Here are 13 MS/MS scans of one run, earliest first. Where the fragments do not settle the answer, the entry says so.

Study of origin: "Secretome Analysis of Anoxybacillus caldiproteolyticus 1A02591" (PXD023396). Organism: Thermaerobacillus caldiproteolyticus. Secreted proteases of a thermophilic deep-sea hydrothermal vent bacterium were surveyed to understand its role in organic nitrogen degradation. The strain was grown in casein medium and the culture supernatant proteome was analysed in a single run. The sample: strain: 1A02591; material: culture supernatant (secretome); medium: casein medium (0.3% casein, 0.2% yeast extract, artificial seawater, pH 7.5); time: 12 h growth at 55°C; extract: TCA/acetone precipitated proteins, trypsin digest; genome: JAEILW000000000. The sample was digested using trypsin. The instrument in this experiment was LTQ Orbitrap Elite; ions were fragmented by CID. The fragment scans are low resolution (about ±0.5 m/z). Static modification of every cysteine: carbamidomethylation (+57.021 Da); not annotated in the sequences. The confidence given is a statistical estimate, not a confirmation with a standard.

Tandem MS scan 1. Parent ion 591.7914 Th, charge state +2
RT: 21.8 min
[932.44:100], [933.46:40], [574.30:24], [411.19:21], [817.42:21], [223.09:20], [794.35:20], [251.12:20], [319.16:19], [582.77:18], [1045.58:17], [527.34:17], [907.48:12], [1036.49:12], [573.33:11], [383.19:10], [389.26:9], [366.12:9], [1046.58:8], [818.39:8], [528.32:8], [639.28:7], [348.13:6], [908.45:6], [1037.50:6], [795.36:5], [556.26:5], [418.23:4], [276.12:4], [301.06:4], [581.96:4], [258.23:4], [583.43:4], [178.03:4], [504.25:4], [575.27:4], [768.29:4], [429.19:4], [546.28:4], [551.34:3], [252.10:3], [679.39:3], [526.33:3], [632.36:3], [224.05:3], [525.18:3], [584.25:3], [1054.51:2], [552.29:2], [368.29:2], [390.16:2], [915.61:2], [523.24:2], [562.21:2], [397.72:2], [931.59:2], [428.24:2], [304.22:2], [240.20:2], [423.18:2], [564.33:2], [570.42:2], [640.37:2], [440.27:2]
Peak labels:
- 276.12: y2 +EK
- 389.26: y3 +I
- 504.25: y4 +D
- 632.36: y5 +Q
- 817.42: y7 +GQ
- 932.44: y8 +N[+0.9840]
- 1045.58: y9 +I
- 251.12: b2 +HI
- 366.12: b3 +N[+0.9840]
- 423.18: b4 +G
- 551.34: b5 +Q
- 679.39: b6 +Q
- 794.35: b7 +D
- 907.48: b8 +I
- 1036.49: b9 +E
- 258.23: y2-H2O
- 348.13: b3-H2O
- 223.09: a2
- 582.77: precursor-H2O^2
- 390.16: y3 iso1
- 795.36: b7 iso1
- 818.39: y7 iso1
- 908.45: b8 iso1
- 933.46: y8 iso1
- 1037.50: b9 iso1
- 1046.58: y9 iso1
Candidates:
* HIN[+0.9840]GQQDIEK	confident
Protein's organism: Thermaerobacillus caldiproteolyticus

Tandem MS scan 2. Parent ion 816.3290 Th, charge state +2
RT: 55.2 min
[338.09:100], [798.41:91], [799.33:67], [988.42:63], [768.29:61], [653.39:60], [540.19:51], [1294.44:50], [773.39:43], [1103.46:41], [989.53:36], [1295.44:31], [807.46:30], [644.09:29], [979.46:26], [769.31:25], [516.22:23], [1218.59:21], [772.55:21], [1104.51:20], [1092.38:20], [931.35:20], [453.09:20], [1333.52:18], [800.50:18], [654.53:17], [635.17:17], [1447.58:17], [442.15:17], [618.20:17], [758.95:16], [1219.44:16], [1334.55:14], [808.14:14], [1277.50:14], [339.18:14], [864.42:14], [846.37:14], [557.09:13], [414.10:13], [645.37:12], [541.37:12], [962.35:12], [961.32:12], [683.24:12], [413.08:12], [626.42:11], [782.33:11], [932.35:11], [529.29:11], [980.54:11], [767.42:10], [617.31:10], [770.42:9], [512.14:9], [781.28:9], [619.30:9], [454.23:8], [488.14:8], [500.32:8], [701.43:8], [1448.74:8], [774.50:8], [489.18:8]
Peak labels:
- 338.09: y2 +YR
- 453.09: y3 +D
- 540.19: y4 +S
- 653.39: y5 +I
- 768.29: y6 +D
- 931.35: y7 +Y
- 988.42: y8 +G
- 1103.46: y9 +N[+0.9840]
- 1218.59: y10 +D
- 1333.52: y11 +D
- 1447.58: y12 +N
- 414.10: b4
- 529.29: b5 +D
- 644.09: b6 +N[+0.9840]
- 1092.38: b10
- 1294.44: b12 +SD
- 512.14: b5-NH3
- 683.24: b7-H2O
- 961.32: b9-H2O
- 962.35: b9-NH3
- 1277.50: b12-NH3
- 807.46: precursor-H2O^2
- 541.37: y4 iso1
- 654.53: y5 iso1
- 769.31: y6 iso1
- 932.35: y7 iso1
- 989.53: y8 iso1
- 1104.51: y9 iso1
- 1219.44: y10 iso1
- 1295.44: b12 iso1
- 1334.55: y11 iso1
- 1448.74: y12 iso1
Candidates:
* SPNDDN[+0.9840]GYDISDYR	confident
Protein's organism: Thermaerobacillus caldiproteolyticus

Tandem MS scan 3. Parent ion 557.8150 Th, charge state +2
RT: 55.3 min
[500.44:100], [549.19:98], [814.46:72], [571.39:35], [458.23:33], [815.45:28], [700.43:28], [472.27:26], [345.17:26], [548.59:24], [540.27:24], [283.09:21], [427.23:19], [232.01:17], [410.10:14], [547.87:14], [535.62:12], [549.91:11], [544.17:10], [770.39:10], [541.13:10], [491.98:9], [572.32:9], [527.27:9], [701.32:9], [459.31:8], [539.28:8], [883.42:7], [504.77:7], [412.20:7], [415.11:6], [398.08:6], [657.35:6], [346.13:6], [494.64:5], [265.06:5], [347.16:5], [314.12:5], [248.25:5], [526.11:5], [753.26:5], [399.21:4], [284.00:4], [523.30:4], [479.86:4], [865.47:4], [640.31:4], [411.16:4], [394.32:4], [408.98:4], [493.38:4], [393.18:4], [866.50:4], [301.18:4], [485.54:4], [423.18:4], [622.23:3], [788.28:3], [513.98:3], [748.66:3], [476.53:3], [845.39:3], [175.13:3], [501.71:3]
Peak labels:
- 175.13: y1 +R
- 232.01: y2 +G
- 345.17: y3 +L
- 458.23: y4 +L
- 571.39: y5 +L
- 700.43: y6 +E
- 814.46: y7 +N
- 472.27: y8^2 +K
- 500.44: y9^2 +G
- 301.18: b3 +N[+0.9840]GK
- 415.11: b4 +N
- 544.17: b5 +E
- 657.35: b6 +L
- 770.39: b7 +L
- 883.42: b8 +L
- 283.09: b3-H2O
- 398.08: b4-NH3
- 526.11: b5-H2O
- 527.27: b5-NH3
- 640.31: b6-NH3
- 753.26: b7-NH3
- 865.47: b8-H2O
- 549.19: precursor-H2O^2
- 459.31: y4 iso1
- 572.32: y5 iso1
- 701.32: y6 iso1
- 815.45: y7 iso1
Candidates:
* N[+0.9840]GKNELLLGR	possible

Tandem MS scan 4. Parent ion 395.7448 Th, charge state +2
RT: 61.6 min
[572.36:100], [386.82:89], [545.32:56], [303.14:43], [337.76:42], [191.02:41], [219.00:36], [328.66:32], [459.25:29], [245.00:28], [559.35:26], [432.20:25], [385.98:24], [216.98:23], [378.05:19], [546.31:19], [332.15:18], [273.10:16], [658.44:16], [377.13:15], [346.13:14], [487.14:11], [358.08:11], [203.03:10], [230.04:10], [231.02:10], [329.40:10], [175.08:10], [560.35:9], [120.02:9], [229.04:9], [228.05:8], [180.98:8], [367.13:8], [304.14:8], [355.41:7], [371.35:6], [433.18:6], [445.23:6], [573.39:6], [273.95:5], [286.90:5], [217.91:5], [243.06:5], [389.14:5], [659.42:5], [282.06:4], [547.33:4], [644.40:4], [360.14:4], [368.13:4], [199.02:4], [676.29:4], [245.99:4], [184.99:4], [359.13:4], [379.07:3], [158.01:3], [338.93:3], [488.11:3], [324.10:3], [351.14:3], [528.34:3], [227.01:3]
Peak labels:
- 346.13: y3 +AQK
- 459.25: y4 +L
- 230.04: y4^2
- 572.36: y5 +L
- 360.14: y6^2 +F
- 219.00: b2 +AF
- 332.15: b3 +L
- 445.23: b4 +L
- 644.40: b6 +AQ
- 191.02: a2
- 386.82: precursor-H2O^2
- 120.02: F immonium
- 573.39: y5 iso1
Candidates:
* AFLLAQK	probable
Protein's organism: Thermaerobacillus caldiproteolyticus

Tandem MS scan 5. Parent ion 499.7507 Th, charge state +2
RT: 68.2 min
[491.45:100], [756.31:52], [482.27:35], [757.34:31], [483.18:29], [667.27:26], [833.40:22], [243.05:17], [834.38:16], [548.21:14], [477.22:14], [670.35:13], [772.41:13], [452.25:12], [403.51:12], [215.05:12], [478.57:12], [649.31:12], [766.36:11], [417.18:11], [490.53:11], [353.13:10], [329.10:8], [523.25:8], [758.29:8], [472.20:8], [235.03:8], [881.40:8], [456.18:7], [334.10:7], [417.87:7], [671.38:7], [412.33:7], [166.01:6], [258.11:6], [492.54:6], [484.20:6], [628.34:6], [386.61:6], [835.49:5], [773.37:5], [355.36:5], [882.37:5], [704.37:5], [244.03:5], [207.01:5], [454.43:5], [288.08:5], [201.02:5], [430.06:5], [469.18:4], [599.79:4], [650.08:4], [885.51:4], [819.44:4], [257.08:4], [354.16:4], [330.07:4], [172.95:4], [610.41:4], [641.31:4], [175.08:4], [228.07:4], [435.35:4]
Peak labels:
- 166.01: y1 +F
- 329.10: y2 +Y
- 756.31: y6
- 885.51: y7 +E
- 243.05: b2 +LE
- 670.35: b6
- 833.40: b7 +Y
- 417.18: b7^2
- 215.05: a2
- 490.53: precursor-H2O^2
- 671.38: b6 iso1
- 757.34: y6 iso1
- 834.38: b7 iso1
Candidates:
* LEGDRVYF	probable

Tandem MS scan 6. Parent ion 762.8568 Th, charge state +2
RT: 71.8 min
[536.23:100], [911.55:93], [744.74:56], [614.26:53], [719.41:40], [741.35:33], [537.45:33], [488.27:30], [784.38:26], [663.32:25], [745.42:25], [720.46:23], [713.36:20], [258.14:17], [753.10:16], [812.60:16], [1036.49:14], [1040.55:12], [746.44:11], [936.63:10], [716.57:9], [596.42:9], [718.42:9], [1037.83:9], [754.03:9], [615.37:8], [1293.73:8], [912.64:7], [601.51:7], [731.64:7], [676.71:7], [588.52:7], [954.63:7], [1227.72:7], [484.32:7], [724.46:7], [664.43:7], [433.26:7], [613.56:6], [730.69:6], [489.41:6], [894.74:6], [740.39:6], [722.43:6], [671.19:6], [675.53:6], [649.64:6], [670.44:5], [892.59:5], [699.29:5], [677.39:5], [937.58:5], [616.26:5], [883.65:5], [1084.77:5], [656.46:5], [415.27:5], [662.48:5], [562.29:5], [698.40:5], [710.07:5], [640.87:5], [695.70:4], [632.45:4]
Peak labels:
- 614.26: y5
- 713.36: y6 +V
- 784.38: y7 +A
- 741.35: b7
- 812.60: b8 +A
- 911.55: b9 +V
- 1040.55: b10 +E
- 724.46: b7-NH3
- 615.37: y5 iso1
- 912.64: b9 iso1
Candidates:
* VVVNDDVAVEDSTY	probable
Protein's organism: Thermaerobacillus caldiproteolyticus

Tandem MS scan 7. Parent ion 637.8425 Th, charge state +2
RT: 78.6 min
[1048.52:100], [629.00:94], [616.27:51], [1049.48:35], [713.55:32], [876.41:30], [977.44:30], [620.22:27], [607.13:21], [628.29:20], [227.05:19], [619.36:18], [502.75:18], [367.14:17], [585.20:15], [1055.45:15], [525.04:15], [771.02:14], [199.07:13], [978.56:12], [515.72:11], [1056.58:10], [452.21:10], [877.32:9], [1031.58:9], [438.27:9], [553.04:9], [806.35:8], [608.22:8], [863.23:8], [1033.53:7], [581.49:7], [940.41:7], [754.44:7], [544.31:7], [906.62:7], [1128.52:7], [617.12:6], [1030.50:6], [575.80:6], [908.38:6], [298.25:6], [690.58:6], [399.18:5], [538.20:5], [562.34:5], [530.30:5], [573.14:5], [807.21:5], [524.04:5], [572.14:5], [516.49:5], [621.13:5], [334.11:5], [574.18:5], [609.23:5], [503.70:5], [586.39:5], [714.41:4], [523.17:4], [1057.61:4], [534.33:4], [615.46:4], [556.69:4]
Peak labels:
- 367.14: y3 +GYK
- 438.27: y4 +A
- 585.20: y5 +F
- 713.55: y6 +Q
- 876.41: y7 +Y
- 977.44: y8 +T
- 1048.52: y9 +A
- 525.04: y9^2
- 227.05: b2 +LL
- 298.25: b3 +A
- 399.18: b4 +T
- 562.34: b5 +Y
- 908.38: b8 +QFA
- 1128.52: b10 +GY
- 1030.50: y9-H2O
- 515.72: y9-H2O^2
- 544.31: b5-H2O
- 199.07: a2
- 534.33: a5
- 629.00: precursor-H2O^2
- 586.39: y5 iso1
- 714.41: y6 iso1
- 877.32: y7 iso1
- 978.56: y8 iso1
- 1049.48: y9 iso1
Candidates:
* LLATYQFAGYK	confident
Protein's organism: Thermaerobacillus caldiproteolyticus

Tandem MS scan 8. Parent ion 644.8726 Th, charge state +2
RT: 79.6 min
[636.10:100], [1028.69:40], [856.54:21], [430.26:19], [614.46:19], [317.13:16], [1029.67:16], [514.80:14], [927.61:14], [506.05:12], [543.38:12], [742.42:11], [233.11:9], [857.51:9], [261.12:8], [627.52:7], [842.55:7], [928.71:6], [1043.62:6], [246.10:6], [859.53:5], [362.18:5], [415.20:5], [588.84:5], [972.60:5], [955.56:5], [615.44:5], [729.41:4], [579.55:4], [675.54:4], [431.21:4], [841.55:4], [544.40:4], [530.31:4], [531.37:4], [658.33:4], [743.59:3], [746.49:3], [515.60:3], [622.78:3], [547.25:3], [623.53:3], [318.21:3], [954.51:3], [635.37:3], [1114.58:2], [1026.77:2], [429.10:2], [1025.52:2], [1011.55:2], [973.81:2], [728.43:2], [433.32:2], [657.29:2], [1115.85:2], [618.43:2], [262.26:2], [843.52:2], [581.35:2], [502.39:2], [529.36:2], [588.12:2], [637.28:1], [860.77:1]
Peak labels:
- 246.10: y2 +AR
- 317.13: y3 +A
- 430.26: y4 +L
- 543.38: y5 +L
- 614.46: y6 +A
- 742.42: y7 +Q
- 856.54: y8 +N
- 927.61: y9 +A
- 1028.69: y10 +T
- 514.80: y10^2
- 261.12: b2 +IF
- 362.18: b3 +T
- 547.25: b5 +AN
- 746.49: b7 +QA
- 859.53: b8 +L
- 972.60: b9 +L
- 1043.62: b10 +A
- 1114.58: b11 +A
- 1011.55: y10-NH3
- 506.05: y10-H2O^2
- 415.20: b4-H2O
- 530.31: b5-NH3
- 658.33: b6-NH3
- 728.43: b7-H2O
- 729.41: b7-NH3
- 841.55: b8-H2O
- 842.55: b8-NH3
- 954.51: b9-H2O
- 955.56: b9-NH3
- 1025.52: b10-H2O
- 233.11: a2
- 636.10: precursor-H2O^2
- 431.21: y4 iso1
- 544.40: y5 iso1
- 615.44: y6 iso1
- 743.59: y7 iso1
- 843.52: b8-NH3 iso1
- 857.51: y8 iso1
- 928.71: y9 iso1
- 1029.67: y10 iso1
Candidates:
* IFTANQALLAAR	confident
Protein's organism: Thermaerobacillus caldiproteolyticus

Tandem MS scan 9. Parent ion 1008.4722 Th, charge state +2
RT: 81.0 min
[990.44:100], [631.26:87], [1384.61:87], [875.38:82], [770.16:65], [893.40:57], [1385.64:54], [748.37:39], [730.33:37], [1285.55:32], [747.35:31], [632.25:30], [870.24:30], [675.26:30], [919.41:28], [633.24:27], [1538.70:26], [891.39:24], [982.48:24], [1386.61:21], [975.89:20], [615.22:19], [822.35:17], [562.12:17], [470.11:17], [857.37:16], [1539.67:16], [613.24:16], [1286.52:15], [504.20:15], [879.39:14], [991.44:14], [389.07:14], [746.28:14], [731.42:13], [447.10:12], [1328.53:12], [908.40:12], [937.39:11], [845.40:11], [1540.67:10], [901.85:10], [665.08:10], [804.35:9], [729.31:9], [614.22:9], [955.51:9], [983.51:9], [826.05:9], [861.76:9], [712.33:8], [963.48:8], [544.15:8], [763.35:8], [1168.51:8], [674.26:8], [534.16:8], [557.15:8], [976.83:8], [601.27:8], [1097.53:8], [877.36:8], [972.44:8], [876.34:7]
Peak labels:
- 534.16: y4
- 631.26: y5 +P
- 730.33: y6 +V
- 845.40: y7 +D
- 982.48: y8 +H
- 1097.53: y9 +D
- 1168.51: y10 +A
- 1328.53: y11 +C
- 1538.70: y13 +PL
- 770.16: y13^2
- 870.24: y15^2 +AE
- 1285.55: b11
- 1384.61: b12 +V
- 613.24: y5-H2O
- 712.33: y6-H2O or y12-H2O^2
- 632.25: y5 iso1
- 731.42: y6 iso1
- 983.51: y8 iso1
- 1286.52: b11 iso1
- 1385.64: b12 iso1
- 1539.67: y13 iso1
Candidates:
* YLAEPLCADHDVPPFDR picked at isotope +1	confident
Protein's organism: Thermaerobacillus caldiproteolyticus

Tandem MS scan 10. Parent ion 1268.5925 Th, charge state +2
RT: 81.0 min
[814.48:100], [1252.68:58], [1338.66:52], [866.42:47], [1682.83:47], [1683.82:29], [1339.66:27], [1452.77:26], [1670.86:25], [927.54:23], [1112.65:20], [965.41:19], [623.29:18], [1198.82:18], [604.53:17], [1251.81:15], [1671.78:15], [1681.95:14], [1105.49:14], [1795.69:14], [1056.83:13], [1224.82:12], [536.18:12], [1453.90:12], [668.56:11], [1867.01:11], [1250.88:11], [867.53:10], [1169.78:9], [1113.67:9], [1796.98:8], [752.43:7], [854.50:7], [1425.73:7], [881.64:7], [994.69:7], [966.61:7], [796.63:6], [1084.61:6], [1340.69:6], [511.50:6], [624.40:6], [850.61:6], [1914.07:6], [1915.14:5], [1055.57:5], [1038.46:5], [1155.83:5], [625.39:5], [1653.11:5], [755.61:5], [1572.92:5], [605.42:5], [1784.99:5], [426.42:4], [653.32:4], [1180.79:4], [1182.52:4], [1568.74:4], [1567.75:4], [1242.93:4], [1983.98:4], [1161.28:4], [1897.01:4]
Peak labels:
- 536.18: y4
- 623.29: y5 +S
- 752.43: y6 +E
- 866.42: y7 +N
- 965.41: y8 +V
- 1112.65: y9 +F
- 1338.66: y11 +PE
- 1452.77: y12 +N
- 1567.75: y13 +D
- 1682.83: y14 +N[+0.9840]
- 1795.69: y15 +L
- 1867.01: y16 +A
- 1055.57: y18^2 +NE
- 1105.49: y19^2 +V
- 1169.78: y20^2 +E
- 854.50: b8
- 1084.61: b10 +N[+0.9840]D
- 1198.82: b11 +N
- 1670.86: b15
- 1784.99: b16 +N
- 1914.07: b17 +E
- 653.32: b6-NH3
- 1897.01: b17-NH3
- 1983.98: b18-NH3
- 624.40: y5 iso1
- 867.53: y7 iso1
- 966.61: y8 iso1
- 1113.67: y9 iso1
- 1339.66: y11 iso1
- 1453.90: y12 iso1
- 1568.74: y13 iso1
- 1671.78: b15 iso1
- 1683.82: y14 iso1
- 1915.14: b17 iso1
Candidates:
* VVEVNEALN[+0.9840]DNPEFVNESPYEK	probable
* VVEVNEALNDN[+0.9840]PEFVNESPYEK	unlikely
The doubt is over which residue is modified.
Protein's organism: Thermaerobacillus caldiproteolyticus

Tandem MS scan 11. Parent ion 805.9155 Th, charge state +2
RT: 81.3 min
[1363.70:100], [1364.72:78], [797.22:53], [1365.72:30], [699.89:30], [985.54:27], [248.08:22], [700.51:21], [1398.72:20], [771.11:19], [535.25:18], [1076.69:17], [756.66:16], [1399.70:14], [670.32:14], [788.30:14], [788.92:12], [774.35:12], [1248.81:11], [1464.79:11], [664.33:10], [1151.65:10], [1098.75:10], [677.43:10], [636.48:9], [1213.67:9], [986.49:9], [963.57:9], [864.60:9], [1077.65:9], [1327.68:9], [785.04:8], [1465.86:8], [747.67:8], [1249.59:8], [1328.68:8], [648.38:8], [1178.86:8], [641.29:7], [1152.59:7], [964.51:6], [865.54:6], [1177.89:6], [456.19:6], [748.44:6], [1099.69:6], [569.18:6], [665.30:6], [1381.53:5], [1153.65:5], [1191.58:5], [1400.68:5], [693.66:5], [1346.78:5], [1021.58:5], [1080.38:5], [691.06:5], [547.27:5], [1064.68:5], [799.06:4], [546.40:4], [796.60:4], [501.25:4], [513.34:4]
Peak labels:
- 248.08: y2 +TK
- 547.27: y5 +LAD
- 648.38: y6 +T
- 985.54: y9 +SE[+21.9819]V
- 1098.75: y10 +L
- 1213.67: y11 +D
- 1327.68: y12 +N
- 664.33: y12^2
- 1398.72: y13 +A
- 699.89: y13^2
- 756.66: y14^2 +L
- 513.34: b5
- 864.60: b8 +LSE[+21.9819]
- 963.57: b9 +V
- 1064.68: b10 +T
- 1248.81: b12 +LA
- 1363.70: b13 +D
- 1464.79: b14 +T
- 691.06: y13-H2O^2
- 1346.78: b13-NH3
- 747.67: y14-H2O^2 or y7
- 797.22: precursor-H2O^2
- 964.51: b9 iso1
- 986.49: y9 iso1
- 1099.69: y10 iso1
- 1328.68: y12 iso1
- 1364.72: b13 iso1
- 1399.70: y13 iso1
- 1465.86: b14 iso1
Candidates:
* VLANDLSEVTLADTK, carrying a sodium ion in place of a proton (+21.982 Da) at an undetermined site	probable
Protein's organism: Thermaerobacillus caldiproteolyticus

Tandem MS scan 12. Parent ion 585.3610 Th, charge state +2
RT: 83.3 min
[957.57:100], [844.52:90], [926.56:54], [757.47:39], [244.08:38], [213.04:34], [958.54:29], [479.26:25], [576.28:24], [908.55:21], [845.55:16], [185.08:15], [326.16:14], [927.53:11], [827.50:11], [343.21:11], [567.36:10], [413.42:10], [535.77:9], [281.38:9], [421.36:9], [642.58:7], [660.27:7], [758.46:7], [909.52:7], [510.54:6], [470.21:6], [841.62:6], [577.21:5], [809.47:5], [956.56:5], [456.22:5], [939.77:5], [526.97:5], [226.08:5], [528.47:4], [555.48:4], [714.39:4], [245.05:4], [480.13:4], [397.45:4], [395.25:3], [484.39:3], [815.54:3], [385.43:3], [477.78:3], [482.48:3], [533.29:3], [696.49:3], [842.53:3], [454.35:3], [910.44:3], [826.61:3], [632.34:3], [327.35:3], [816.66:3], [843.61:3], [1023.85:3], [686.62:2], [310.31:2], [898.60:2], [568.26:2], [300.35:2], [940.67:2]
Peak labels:
- 244.08: y2 +PK
- 343.21: y3 +V
- 456.22: y4 +L
- 555.48: y5 +V
- 757.47: y7 +N[+0.9840]S
- 844.52: y8 +S
- 957.57: y9 +L
- 479.26: y9^2
- 535.77: y10^2 +L
- 213.04: b2 +VL
- 326.16: b3 +L
- 413.42: b4 +S
- 714.39: b7 +N[+0.9840]SV
- 827.50: b8 +L
- 926.56: b9 +V
- 226.08: y2-H2O
- 395.25: b4-H2O
- 696.49: b7-H2O
- 809.47: b8-H2O
- 908.55: b9-H2O
- 185.08: a2
- 898.60: a9
- 576.28: precursor-H2O^2
- 758.46: y7 iso1
- 845.55: y8 iso1
- 927.53: b9 iso1
- 958.54: y9 iso1
Candidates:
* VLLSN[+0.9840]SVLVPK	confident
Protein's organism: Thermaerobacillus caldiproteolyticus

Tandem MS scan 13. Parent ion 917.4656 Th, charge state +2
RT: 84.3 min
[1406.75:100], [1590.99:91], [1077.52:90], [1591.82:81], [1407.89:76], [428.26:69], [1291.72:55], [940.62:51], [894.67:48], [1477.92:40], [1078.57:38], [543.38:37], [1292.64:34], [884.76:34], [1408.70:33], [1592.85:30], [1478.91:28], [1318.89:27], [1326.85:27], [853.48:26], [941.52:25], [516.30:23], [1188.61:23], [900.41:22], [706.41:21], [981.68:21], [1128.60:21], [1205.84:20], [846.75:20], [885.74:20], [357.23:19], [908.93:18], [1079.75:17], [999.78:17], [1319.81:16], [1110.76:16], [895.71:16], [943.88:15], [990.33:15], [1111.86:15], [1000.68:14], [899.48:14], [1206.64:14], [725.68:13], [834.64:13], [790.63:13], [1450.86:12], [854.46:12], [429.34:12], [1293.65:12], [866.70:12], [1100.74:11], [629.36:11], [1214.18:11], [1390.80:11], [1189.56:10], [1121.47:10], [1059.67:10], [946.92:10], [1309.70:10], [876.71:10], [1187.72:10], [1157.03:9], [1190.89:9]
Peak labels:
- 428.26: y4
- 543.38: y5 +N[+0.9840]
- 706.41: y6 +Y
- 853.48: y7 +F
- 940.62: y8 +S
- 1077.52: y9 +H
- 1205.84: y10 +Q
- 1318.89: y11 +L
- 725.68: y12^2 +M
- 846.75: y14^2 +IE
- 516.30: b5
- 629.36: b6 +L
- 894.67: b8 +QH
- 981.68: b9 +S
- 1128.60: b10 +F
- 1291.72: b11 +Y
- 1406.75: b12 +N[+0.9840]
- 1477.92: b13 +A
- 1590.99: b14 +L
- 1059.67: y9-H2O
- 1187.72: y10-H2O
- 1188.61: y10-NH3
- 1110.76: b10-H2O
- 357.23: y3 or a4
- 429.34: y4 iso1
- 854.46: y7 iso1
- 895.71: b8 iso1
- 941.52: y8 iso1
- 1078.57: y9 iso1
- 1189.56: y10-NH3 iso1
- 1292.64: b11 iso1
- 1319.81: y11 iso1
- 1407.89: b12 iso1
- 1478.91: b13 iso1
- 1591.82: b14 iso1
Candidates:
* AAIEMLQHSFYN[+0.9840]ALPK	confident
Protein's organism: Thermaerobacillus caldiproteolyticus